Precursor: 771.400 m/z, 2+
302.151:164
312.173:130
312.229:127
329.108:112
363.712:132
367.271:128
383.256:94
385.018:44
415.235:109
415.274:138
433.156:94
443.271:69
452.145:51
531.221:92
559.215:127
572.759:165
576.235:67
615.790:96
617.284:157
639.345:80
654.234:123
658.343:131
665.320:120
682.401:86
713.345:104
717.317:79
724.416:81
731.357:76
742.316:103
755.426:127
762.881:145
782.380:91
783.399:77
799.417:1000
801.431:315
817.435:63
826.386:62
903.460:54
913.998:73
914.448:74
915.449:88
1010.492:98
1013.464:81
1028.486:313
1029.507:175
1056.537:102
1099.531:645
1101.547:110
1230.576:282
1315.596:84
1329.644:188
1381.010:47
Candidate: VLVMANDPNYLHR - 0.99
Theoretical neutral mass: 1540.7820 Da | Backbone bonds with an ion: 7 of 12 | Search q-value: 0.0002 | Taxon: Mus musculus
Peaks accounted for:
m/z 312.173: y2
m/z 312.229: b3
m/z 415.235: internal LVMA
m/z 415.274: a4
m/z 443.271: b4
m/z 615.790: y10^2+
m/z 665.320: y11^2+
m/z 713.345: y12-NH3^2+
m/z 762.881: precursor-NH3^2+
m/z 782.380: y6-NH3
m/z 799.417: y6
m/z 914.448: y7
m/z 1010.492: y8-H2O
m/z 1028.486: y8
m/z 1099.531: y9
m/z 1230.576: y10
m/z 1329.644: y11

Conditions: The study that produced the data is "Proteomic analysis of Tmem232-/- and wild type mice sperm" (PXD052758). The biological source of the sample is Mus musculus. Conditions of this sample: material: sperm from caudal epididymis; time: 8 weeks old; multiplexed genotypes: Tmem232 knockout and wild type. Cleaved with trypsin. These spectra were measured on timsTOF Pro. Where isotope peaks gave a fragment's charge, it was converted to its singly charged m/z.